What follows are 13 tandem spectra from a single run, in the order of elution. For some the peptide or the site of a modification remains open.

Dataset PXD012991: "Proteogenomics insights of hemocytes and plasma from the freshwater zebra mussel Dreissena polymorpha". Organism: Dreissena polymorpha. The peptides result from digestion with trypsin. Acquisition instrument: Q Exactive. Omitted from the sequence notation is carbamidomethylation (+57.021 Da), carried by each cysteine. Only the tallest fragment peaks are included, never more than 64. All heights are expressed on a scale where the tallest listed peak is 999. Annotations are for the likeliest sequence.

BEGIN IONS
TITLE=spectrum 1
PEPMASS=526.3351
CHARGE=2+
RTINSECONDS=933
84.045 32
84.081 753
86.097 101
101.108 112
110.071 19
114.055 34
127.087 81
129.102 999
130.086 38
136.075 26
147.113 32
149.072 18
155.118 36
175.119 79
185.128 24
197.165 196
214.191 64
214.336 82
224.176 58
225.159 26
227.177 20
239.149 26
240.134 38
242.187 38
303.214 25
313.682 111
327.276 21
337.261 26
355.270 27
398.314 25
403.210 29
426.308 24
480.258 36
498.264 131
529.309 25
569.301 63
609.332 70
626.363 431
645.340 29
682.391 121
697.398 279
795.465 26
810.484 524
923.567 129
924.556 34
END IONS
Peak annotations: {"129.102": "y1-H2O+", "84.081": "imm. K-NH3", "810.484": "y6+", "697.398": "y5+", "923.567": "y7+", "101.108": "a1+", "86.097": "imm. L/I", "214.191": "a2+", "224.176": "b2-H2O+", "242.187": "b2+", "130.086": "y1-NH3+", "84.045": "imm. E-H2O", "147.113": "y1+", "355.270": "b3+", "337.261": "b3-H2O+", "225.159": "b2-NH3+", "327.276": "a3+", "110.071": "imm. H"}
Peptide matches:
1. KLIEK(carb)HIK	good

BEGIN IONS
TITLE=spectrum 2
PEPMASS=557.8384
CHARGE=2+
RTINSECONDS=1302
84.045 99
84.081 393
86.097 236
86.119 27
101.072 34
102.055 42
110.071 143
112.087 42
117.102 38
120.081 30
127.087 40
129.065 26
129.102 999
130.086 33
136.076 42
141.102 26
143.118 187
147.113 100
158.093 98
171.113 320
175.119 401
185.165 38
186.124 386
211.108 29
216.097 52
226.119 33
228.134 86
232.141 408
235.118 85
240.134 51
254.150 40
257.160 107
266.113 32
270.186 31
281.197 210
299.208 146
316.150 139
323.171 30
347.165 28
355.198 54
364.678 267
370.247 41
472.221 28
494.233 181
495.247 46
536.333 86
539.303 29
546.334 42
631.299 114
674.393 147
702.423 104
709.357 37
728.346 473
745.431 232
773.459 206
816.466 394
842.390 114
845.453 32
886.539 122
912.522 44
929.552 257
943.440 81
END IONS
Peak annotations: {"175.119": "y1+", "816.466": "y7+", "84.081": "imm. K-NH3", "186.124": "b2+", "929.552": "y8+", "86.097": "imm. L/I", "745.431": "y6+", "281.197": "b3-H2O+", "674.393": "y5+", "299.208": "b3+", "84.045": "imm. Q-NH3", "158.093": "y1-NH3+", "912.522": "y8-NH3+", "546.334": "y4+", "112.087": "imm. R-NH3", "370.247": "b4+", "101.072": "imm. Q"}
Peptide matches:
1. GKLAAQSK(carb)LR	good

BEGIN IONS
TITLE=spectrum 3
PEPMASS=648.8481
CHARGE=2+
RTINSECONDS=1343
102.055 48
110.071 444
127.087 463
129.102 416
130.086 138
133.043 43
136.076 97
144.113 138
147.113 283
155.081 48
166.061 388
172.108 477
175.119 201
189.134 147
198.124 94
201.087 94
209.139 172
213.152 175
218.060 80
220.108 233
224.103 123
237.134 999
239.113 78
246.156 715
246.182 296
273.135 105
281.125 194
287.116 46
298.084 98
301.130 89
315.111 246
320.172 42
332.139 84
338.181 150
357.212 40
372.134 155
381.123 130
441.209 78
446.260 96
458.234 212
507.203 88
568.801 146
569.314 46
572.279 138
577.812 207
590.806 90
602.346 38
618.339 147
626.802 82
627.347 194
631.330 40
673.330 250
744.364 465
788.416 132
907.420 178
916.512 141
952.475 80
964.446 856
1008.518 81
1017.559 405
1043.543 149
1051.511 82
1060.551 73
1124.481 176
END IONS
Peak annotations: {"237.134": "b2+", "110.071": "imm. H", "129.102": "y1-H2O+", "246.182": "y2+", "147.113": "y1+", "209.139": "a2+", "338.181": "b3+", "1043.543": "y10-NH3+", "130.086": "y1-NH3+", "788.416": "y8+", "446.260": "y4+", "590.806": "y11-NH3++", "1051.511": "b10+", "1060.551": "y10+", "102.055": "imm. E", "320.172": "b3-H2O+", "357.212": "y3-H2O+", "602.346": "y6+"}
Peptide matches:
1. VHTK(carb)DAGVAEVK	good

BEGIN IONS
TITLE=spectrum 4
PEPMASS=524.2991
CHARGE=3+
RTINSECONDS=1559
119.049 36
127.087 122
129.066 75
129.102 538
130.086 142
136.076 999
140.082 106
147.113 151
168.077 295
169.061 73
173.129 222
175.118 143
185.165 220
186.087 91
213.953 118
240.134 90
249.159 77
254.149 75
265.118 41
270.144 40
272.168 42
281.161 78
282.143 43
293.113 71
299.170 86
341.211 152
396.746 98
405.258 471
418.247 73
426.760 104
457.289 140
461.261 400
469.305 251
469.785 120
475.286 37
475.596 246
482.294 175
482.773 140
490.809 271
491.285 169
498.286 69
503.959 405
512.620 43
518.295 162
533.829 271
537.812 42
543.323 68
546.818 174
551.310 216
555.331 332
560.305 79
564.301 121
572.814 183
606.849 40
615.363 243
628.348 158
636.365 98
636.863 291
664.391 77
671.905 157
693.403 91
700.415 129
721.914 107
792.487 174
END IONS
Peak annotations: {"136.076": "imm. Y", "129.102": "y1-H2O+", "405.258": "y7++", "555.331": "y9++", "168.077": "b2-H2O+", "636.863": "y10++", "490.809": "y8++", "482.294": "y8-NH3++", "546.818": "y9-NH3++", "792.487": "y7-NH3+", "518.295": "prec-H2O+++", "628.348": "y10-NH3++", "147.113": "y1+", "130.086": "y1-NH3+", "457.289": "y4+", "721.914": "y12++", "396.746": "y7-NH3++", "186.087": "b2+", "693.403": "y11++", "299.170": "b3+", "281.161": "b3-H2O+", "169.061": "b2-NH3+", "293.113": "internal-YE", "282.143": "b3-NH3+", "265.118": "internal-YE-CO"}
Peptide matches:
1. QGLYEK(carb)PVRPGRK	good

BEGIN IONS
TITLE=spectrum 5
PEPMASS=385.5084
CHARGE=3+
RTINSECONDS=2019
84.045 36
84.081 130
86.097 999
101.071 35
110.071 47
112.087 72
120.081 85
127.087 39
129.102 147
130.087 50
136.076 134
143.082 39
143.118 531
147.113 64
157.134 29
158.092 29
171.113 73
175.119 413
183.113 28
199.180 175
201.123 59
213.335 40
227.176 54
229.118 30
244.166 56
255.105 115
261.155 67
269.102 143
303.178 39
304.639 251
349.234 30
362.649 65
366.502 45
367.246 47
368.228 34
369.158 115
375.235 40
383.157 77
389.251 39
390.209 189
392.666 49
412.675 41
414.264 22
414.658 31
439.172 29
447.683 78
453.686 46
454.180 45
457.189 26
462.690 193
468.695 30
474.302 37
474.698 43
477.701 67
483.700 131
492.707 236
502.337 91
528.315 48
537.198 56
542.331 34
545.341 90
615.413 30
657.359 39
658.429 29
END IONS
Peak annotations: {"86.097": "imm. L/I", "143.118": "a2+", "175.119": "y1+", "492.707": "y8++", "390.209": "y3+", "483.700": "y8-H2O++", "171.113": "b2+", "112.087": "imm. R-NH3", "201.123": "internal-VE-CO", "537.198": "b5+", "366.502": "y9+++", "303.178": "y2+", "84.045": "imm. E-H2O", "101.071": "imm. Q", "229.118": "internal-VE", "158.092": "y1-NH3+", "457.189": "y7++"}
Peptide matches:
1. GLAEQVESQR and a calcium ion in place of two protons (+37.947 Da), position not fixed by the fragments	good

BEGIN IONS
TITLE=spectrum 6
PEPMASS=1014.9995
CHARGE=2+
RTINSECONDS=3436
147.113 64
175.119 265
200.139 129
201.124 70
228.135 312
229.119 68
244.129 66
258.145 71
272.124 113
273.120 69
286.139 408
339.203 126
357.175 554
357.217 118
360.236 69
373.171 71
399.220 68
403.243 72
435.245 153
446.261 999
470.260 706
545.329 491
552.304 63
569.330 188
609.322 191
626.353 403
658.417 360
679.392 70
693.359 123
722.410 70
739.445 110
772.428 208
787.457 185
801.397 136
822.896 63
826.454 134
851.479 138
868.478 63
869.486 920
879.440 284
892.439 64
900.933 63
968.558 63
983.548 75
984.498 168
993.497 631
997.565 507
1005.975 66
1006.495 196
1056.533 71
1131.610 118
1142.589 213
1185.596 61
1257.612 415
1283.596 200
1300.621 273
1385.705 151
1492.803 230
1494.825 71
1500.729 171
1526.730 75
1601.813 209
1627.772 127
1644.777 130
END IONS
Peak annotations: {"286.139": "b3+", "1300.621": "y10+", "175.119": "y1+", "1283.596": "y10-NH3+", "1006.495": "prec-NH3++", "826.454": "y6+", "1644.777": "y13+", "1627.772": "y13-NH3+", "1526.730": "y12-NH3+", "403.243": "y3+", "1056.533": "y8+", "258.145": "a3+", "201.124": "a2+", "679.392": "y5+", "229.119": "b2+", "1005.975": "prec-H2O++", "892.439": "y15-NH3++", "900.933": "y15++", "822.896": "y13++", "1185.596": "y9+"}
Peptide matches:
1. IDGVTDKDETEFYLGK(carb)R	speculative

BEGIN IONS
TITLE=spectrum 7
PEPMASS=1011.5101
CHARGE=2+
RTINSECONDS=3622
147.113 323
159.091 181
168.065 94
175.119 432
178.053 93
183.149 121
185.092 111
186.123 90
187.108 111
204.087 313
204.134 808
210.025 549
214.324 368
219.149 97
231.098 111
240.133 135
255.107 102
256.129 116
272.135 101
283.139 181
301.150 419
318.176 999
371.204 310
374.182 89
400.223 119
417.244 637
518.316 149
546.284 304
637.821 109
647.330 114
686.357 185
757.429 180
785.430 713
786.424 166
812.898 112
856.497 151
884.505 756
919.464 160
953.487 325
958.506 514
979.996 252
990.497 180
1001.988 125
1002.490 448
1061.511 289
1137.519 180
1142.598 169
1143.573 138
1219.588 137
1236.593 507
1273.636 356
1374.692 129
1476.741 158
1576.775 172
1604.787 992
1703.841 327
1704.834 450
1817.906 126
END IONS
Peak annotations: {"318.176": "y3+", "1604.787": "b15+", "204.134": "y2+", "884.505": "b8+", "785.430": "b7+", "417.244": "y4+", "1236.593": "y12+", "1704.834": "b16+ M+1", "1002.490": "prec-NH3++", "301.150": "y3-NH3+", "1273.636": "b12+", "1703.841": "b16+", "953.487": "y18++", "147.113": "y1+", "371.204": "b3+", "546.284": "y5+", "686.357": "b6+", "1137.519": "y11+", "1576.775": "a15+", "1142.598": "b11+", "1374.692": "b13+", "1817.906": "b17+", "1001.988": "prec-H2O++", "400.223": "y4-NH3+", "647.330": "y6+", "187.108": "y2-NH3+", "231.098": "internal-TE", "255.107": "b2-NH3+", "272.135": "b2+", "186.123": "y2-H2O+"}
Peptide matches:
1. DRVPFAVVGSNMTTEVNGK via the M+1 peak	firm

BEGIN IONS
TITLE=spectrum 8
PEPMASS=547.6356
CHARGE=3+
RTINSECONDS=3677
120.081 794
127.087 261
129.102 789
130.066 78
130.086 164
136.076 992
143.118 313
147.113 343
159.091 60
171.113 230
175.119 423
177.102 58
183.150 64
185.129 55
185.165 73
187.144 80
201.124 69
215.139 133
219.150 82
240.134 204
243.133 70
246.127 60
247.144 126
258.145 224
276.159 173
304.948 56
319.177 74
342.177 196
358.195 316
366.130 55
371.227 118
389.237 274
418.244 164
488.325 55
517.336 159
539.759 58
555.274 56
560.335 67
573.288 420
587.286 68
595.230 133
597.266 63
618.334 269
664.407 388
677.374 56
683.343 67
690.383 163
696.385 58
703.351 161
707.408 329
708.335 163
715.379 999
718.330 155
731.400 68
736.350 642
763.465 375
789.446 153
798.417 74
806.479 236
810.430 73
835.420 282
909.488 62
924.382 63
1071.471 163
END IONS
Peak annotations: {"136.076": "imm. Y", "120.081": "imm. F", "129.102": "y1-H2O+", "736.350": "b6+", "573.288": "b5+", "147.113": "y1+", "707.408": "y5+", "835.420": "b7+", "389.237": "y3+", "806.479": "y6+", "258.145": "y2-H2O+", "276.159": "y2+", "418.244": "internal-VFK(carb)", "130.086": "y1-NH3+", "690.383": "y5-NH3+", "718.330": "b6-H2O+", "789.446": "y6-NH3+", "215.139": "internal-LE-CO", "247.144": "internal-VF", "371.227": "b3+", "219.150": "internal-VF-CO", "130.066": "y2-NH3++", "319.177": "internal-FK(carb)", "243.133": "internal-LE", "560.335": "y4+", "555.274": "b5-H2O+", "366.130": "internal-SDY"}
Peptide matches:
1. KLESDYVVFK(carb)IEK	good

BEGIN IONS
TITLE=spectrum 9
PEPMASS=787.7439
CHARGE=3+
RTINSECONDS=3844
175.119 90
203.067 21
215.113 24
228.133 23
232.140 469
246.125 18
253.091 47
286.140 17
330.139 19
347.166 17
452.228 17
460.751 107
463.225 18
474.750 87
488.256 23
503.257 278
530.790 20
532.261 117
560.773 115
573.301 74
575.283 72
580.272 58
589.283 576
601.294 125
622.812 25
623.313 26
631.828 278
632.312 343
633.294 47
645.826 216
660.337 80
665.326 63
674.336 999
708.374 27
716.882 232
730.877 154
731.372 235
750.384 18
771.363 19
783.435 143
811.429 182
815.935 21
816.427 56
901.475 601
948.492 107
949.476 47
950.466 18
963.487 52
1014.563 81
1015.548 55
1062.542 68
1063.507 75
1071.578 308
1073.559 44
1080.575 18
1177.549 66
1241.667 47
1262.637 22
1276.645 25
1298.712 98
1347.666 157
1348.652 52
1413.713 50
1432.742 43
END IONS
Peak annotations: none
Peptide matches: unassigned

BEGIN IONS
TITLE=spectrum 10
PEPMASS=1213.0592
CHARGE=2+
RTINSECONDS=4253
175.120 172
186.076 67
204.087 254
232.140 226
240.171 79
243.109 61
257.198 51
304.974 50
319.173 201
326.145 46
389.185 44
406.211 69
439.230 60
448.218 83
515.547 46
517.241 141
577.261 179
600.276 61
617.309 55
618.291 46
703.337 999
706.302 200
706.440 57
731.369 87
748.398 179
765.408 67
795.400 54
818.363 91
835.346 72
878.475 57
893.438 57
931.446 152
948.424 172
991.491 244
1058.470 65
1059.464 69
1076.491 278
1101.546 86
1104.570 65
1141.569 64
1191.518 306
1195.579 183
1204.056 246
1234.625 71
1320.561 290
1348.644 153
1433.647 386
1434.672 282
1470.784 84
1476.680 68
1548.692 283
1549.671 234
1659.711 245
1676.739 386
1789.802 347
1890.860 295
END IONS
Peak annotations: {"1433.647": "y12+", "1676.739": "y14+", "1789.802": "y15+", "1191.518": "y10+", "1890.860": "y16+", "1320.561": "y11+", "1548.692": "y13+", "1076.491": "y9+", "1204.056": "prec-NH3++", "1659.711": "y14-NH3+", "991.491": "b8+", "232.140": "y2+", "319.173": "y3+", "706.302": "y6+", "577.261": "y5+", "748.398": "b6+", "175.120": "y1+", "948.424": "y8+", "1348.644": "b11+", "517.241": "b4-NH3+", "731.369": "b6-NH3+", "448.218": "y4+", "835.346": "y7+", "406.211": "b3+", "1059.464": "y9-NH3+", "1058.470": "y9-H2O+", "1104.570": "b9+", "243.109": "internal-NQ", "617.309": "b10++", "795.400": "b13++", "618.291": "b5-NH3+", "389.185": "b3-NH3+"}
Peptide matches:
1. KYNQTIQDLEDQLEEEESGR via the M+1 peak	firm

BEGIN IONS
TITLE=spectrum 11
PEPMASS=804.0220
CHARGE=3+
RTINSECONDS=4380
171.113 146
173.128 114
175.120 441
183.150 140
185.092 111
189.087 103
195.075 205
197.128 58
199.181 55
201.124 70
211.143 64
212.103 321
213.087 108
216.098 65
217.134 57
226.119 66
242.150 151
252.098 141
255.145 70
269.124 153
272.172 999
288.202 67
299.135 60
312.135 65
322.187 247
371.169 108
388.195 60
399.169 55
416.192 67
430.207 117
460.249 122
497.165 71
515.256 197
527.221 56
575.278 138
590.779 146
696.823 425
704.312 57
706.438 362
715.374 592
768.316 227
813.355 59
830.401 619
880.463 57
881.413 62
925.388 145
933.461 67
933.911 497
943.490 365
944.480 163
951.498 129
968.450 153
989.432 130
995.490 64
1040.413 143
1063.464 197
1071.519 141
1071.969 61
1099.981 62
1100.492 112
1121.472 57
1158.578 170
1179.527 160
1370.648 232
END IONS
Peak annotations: {"272.172": "y2+", "830.401": "y7+", "715.374": "y6+", "933.911": "y16++", "175.120": "y1+", "943.490": "y8+", "212.103": "b2+", "1370.648": "y12+", "195.075": "b2-NH3+", "515.256": "y4+", "1158.578": "y10+", "269.124": "b3+", "242.150": "internal-QI", "925.388": "b8+", "1040.413": "b9+", "252.098": "b3-NH3+", "989.432": "y17-NH3++", "430.207": "internal-PGFQ", "173.128": "internal-SL-CO", "1100.492": "y19++ M+1", "185.092": "internal-DP-CO", "213.087": "internal-DP", "497.165": "internal-PFD(na)D", "201.124": "internal-SL", "255.145": "y2-NH3+", "416.192": "b4+", "226.119": "internal-QP", "216.098": "internal-SQ", "1099.981": "y19++", "388.195": "a4+", "527.221": "b5-NH3+", "399.169": "b4-NH3+"}
Peptide matches:
1. NPGFQPFDDPDSQIDSLNEPR, carrying a sodium ion in place of a proton (+21.982 Da) at an undetermined site	good

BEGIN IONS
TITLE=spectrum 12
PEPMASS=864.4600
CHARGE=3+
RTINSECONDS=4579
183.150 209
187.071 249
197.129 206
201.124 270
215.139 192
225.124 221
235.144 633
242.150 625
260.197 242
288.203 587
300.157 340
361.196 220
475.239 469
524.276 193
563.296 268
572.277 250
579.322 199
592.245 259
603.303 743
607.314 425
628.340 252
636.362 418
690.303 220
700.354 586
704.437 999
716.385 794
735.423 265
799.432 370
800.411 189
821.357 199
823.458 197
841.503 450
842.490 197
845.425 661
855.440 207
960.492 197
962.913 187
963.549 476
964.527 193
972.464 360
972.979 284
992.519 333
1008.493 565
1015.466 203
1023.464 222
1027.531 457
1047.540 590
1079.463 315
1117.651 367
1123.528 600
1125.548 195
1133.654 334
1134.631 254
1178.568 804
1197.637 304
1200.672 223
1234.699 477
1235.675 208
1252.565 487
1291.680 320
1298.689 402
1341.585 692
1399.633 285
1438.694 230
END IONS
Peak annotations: {"1178.568": "b10+", "242.150": "b2+", "1047.540": "b9+", "288.203": "y2+", "700.354": "y5+", "1027.531": "y8+", "607.314": "b5+", "1298.689": "y11+", "799.432": "y6+", "1291.680": "b11+", "1197.637": "y10+", "563.296": "y4+", "735.423": "y6-CH4SO+", "572.277": "internal-PITEM", "225.124": "b2-NH3+", "579.322": "a5+", "524.276": "b9++"}
Peptide matches:
1. LQVEHPITEMITGIDIVHQM(ox)LR via the M+2 peak	firm

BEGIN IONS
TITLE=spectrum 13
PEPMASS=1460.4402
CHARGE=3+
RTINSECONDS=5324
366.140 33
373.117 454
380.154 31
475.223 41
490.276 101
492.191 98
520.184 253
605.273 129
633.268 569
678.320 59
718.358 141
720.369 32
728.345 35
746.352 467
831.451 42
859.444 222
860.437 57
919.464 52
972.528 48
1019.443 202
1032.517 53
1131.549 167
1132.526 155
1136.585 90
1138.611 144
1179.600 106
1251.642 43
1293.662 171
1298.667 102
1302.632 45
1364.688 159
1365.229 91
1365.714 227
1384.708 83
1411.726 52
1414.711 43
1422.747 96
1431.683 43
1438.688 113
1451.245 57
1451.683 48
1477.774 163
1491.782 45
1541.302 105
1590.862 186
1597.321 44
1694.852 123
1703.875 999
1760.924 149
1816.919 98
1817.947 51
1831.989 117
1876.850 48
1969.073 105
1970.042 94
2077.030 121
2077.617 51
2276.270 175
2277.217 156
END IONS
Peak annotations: {"1703.875": "y30++", "633.268": "internal-PCDFL", "746.352": "b6+", "373.117": "internal-PCD", "520.184": "internal-PCDF", "859.444": "b7+", "1590.862": "y14+", "2276.270": "y20+", "1293.662": "y11+", "1477.774": "y13+", "1364.688": "y12+", "1138.611": "y20++", "718.358": "a6+", "1694.852": "y30-H2O++", "1831.989": "y16+", "1179.600": "y10+", "1541.302": "y27++", "1969.073": "y17+", "490.276": "y4+", "1970.042": "b17-H2O+", "1365.229": "y24++", "1384.708": "y36+++", "678.320": "internal-PVETHN", "1451.245": "b25++", "919.464": "y8+", "972.528": "b8+", "1597.321": "y28-NH3++", "1251.642": "y22-NH3++", "728.345": "b6-H2O+", "720.369": "y6+"}
Peptide matches:
1. LIPCDFLIPVETHNPIQDGLHHQILLANFLAQTEALMR via the M+1 peak	good